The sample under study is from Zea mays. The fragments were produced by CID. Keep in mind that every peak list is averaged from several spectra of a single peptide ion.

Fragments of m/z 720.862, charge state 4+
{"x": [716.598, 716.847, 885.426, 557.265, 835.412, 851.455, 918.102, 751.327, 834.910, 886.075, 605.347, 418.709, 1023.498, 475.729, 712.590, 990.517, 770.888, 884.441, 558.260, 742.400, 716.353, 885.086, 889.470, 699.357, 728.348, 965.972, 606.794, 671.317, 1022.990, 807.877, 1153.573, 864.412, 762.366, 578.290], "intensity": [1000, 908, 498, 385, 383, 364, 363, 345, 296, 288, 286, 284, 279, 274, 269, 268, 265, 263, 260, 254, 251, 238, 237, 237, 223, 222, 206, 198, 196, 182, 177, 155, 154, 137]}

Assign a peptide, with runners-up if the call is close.
KVEDINHNYVEC(cam)LLYTFHHLAHK, confident, 99%

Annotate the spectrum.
{"418.709": "b7++", "475.729": "b8++", "557.265": "b9++", "605.347": "y5", "606.794": "b10++", "671.317": "b11++", "699.357": "b6", "716.353": "parent-H2O++++", "716.598": "parent-NH3++++", "716.847": "parent-NH3++++ 13C", "742.400": "y6", "751.327": "b12++", "807.877": "b13++", "834.910": "y13++", "835.412": "y13++ 13C", "864.412": "b14++", "884.441": "y14++", "885.086": "y21+++", "885.426": "y21+++ 13C", "889.470": "y7", "918.102": "y22+++", "965.972": "y15++", "990.517": "y8", "1022.990": "y16++", "1023.498": "y16++ 13C", "1153.573": "y9"}

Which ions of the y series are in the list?
y5, y6, y7, y8, y9, y13, y14, y15, y16, y21 and y22.

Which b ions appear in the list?
b6, b7, b8, b9, b10, b11, b12, b13 and b14.